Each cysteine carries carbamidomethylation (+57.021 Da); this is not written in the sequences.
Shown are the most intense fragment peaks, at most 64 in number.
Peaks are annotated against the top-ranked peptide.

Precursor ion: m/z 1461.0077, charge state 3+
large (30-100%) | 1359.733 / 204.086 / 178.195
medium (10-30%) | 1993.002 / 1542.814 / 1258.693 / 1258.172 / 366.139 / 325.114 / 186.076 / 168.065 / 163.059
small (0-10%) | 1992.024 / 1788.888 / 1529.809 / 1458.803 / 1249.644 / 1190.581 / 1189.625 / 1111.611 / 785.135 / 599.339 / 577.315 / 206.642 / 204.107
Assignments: no assignments
Proposed peptide: no confident match

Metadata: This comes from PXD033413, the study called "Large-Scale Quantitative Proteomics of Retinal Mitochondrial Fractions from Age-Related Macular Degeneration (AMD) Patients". Sample origin: Homo sapiens. The sample: material: retinal pigment epithelium, organelle-enriched fraction; clinical group: early AMD (Minnesota Grading System stage 2). The proteins had been digested by trypsin. Run on Orbitrap Fusion Lumos.